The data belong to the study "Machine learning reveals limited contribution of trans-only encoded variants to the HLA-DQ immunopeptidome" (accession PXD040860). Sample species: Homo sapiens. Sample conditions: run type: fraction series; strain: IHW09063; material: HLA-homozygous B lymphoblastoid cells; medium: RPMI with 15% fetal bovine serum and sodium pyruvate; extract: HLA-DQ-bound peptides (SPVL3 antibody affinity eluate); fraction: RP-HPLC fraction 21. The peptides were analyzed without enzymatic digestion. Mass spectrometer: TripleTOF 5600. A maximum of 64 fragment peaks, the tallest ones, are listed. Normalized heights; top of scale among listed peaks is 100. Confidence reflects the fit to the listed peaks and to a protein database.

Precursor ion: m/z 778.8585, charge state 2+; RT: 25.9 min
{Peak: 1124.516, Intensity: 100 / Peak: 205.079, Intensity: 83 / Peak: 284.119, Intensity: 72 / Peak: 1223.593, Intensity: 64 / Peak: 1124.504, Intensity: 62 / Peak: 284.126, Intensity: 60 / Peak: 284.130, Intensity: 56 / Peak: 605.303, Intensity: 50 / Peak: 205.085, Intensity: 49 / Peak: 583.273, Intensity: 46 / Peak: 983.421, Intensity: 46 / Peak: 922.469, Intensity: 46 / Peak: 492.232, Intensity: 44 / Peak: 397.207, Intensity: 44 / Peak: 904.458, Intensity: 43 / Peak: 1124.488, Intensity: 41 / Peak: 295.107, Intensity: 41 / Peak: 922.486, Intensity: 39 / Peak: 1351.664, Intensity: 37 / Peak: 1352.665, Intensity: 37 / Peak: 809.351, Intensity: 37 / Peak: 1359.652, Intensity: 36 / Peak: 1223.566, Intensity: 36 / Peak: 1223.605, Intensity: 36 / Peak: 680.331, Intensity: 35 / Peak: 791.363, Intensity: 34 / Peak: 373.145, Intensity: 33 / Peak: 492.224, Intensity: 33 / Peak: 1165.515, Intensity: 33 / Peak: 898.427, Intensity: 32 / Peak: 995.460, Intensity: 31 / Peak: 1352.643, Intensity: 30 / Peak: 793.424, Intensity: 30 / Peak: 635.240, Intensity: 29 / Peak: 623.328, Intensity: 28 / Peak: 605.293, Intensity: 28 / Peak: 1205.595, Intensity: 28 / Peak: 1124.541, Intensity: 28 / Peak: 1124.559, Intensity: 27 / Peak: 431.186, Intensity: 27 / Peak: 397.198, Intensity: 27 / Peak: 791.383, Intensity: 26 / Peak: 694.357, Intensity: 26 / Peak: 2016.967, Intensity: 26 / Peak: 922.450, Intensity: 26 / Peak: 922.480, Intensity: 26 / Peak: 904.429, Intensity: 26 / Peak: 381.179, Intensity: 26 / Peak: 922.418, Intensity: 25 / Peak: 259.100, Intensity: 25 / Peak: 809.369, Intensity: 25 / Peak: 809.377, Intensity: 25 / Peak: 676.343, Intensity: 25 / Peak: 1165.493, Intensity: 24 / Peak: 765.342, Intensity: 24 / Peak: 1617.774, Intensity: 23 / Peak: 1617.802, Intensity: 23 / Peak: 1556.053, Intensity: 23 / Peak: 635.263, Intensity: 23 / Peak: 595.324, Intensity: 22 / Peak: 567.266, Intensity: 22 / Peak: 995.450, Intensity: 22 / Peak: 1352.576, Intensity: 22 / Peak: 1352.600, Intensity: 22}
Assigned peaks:
205.08	y2
635.26	y6
381.18	b4
623.33	b6
694.36	b7
809.37	b8
922.45	b9
1124.52	b11
1223.57	b12
1352.64	b13
492.22	b5-H2O
605.29	b6-H2O
676.34	b7-H2O
791.36	b8-H2O
904.43	b9-H2O
1205.60	b12-H2O
284.13	internal PGE
397.21	internal PGEL
431.19	internal DISD
583.27	internal PGELAD
Best candidate: EPPGELADISDVEGE
Assignment confidence: high
Other contenders: none close
PTMs: none
Elemental formula: C65H101N15O29
Calculated monoisotopic mass: 1555.6890 Da
Precursor error: +8.7 ppm
Order not shown by the fragments: E1-G4, E5-L6, S10-D11, G14-E15